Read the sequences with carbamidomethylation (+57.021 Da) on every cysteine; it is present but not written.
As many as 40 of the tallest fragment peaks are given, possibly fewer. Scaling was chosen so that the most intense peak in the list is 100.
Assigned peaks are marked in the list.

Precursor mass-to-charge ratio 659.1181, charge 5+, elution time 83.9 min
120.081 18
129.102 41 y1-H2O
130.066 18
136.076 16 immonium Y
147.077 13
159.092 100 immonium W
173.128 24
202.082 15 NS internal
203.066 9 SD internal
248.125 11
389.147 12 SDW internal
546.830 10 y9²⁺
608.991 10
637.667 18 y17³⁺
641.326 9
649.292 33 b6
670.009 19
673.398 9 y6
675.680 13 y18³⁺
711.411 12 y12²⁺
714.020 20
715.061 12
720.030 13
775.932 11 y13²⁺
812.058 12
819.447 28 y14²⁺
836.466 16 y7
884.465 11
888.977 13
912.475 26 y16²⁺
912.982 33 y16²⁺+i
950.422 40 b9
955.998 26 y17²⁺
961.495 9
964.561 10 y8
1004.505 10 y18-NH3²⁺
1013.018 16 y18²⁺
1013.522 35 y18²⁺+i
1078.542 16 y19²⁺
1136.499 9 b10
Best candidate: DGYKNAVSDWMNSGESEETVKKYAEAVRK
Probability: 90%
PTMs: none; Elemental formula: C141H219N39O50S; Calculated mass: 3290.5514 Da; Precursor error: +0.8 ppm; Protein match: 28S ribosomal protein S35, mitochondrial (LOC113508990, A0A7E5X5V2); Protein positions: 305-333; Species: Trichoplusia ni; Order taken from the database: D1-A6, V7-D9, G14-E15, E18-V20, A24-K29

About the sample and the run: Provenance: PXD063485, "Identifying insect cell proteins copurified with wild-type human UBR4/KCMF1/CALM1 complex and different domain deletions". The sample was taken from Trichoplusia ni. The sample: strain: High Five cells; material: purified recombinant human UBR4/KCMF1/CALM1 complex with copurified insect proteins; extract: HisTrap affinity and size-exclusion purification. Peptides were produced with Asp-N as the protease. The spectra come from Orbitrap Exploris 480, and fragmentation was by HCD.